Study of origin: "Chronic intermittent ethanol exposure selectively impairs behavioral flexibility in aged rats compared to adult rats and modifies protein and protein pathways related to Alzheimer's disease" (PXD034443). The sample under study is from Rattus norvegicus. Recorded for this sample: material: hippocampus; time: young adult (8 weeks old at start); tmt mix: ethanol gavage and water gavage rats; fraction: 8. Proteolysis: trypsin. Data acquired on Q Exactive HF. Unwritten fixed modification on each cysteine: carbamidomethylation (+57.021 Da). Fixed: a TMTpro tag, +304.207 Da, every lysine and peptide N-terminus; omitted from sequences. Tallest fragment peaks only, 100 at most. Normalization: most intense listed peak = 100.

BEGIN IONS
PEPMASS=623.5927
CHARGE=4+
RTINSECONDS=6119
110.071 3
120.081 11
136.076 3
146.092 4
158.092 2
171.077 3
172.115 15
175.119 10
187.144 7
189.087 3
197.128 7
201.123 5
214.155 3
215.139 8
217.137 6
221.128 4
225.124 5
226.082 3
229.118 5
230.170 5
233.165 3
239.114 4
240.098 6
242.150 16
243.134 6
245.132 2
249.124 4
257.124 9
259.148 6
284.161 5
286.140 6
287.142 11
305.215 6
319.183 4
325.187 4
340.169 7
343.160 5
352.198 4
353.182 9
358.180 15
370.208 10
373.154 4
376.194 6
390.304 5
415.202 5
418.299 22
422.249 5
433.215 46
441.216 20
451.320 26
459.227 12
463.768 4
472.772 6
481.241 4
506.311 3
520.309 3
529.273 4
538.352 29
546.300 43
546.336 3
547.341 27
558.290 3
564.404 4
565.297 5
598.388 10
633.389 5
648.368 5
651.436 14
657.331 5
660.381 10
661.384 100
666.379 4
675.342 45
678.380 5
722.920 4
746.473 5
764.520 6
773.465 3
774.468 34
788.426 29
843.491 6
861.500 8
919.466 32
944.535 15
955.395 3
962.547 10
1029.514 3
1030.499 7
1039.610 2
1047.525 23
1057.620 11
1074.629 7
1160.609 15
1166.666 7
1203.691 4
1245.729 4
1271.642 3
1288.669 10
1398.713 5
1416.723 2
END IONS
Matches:
- IENISTLQQLQMLELGSNR - 0.99
PTMs: only the fixed ones | Error: -0.8 ppm | Explained intensity: 66% | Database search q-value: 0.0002 | Observed mass: 2490.342 Da | Order not fixed by the main ion series: S17-N18
Annotation:
y(1)-NH3: 158.092
int(ST-H2O): 171.077
y(1): 175.119
int(TL-CO): 187.144
int(ST): 189.087
int(TL-H2O): 197.128
int(IS): 201.123
int(LQ-CO): 214.155
int(TL): 215.139
int(ML-CO): 217.137
int(LE-H2O): 225.124
int(LQ): 242.150
int(LE): 243.134
int(ML): 245.132
int(QQ): 257.124
intact tag: 305.215
y(3)-H2O: 358.180
int(LQQ): 370.208
y(3): 376.194
a(1): 390.304
y(4)-H2O: 415.202
b(1): 418.299
y(4): 433.215
y(5)-NH3: 529.273
y(5): 546.300
b(2): 547.341
a(3): 633.389
y(6)-H2O: 657.331
b(3): 661.384
y(6): 675.342
a(4): 746.473
b(4): 774.468
y(7): 788.426
b(5)-H2O: 843.491
b(5): 861.500
y(8): 919.466
b(6)-H2O: 944.535
b(6): 962.547
y(9)-H2O: 1029.514
y(9)-NH3: 1030.499
y(9): 1047.525
b(7)-H2O: 1057.620
y(10): 1160.609
b(8): 1203.691
y(11)-NH3: 1271.642
y(11): 1288.669
y(12)-H2O: 1398.713
y(12): 1416.723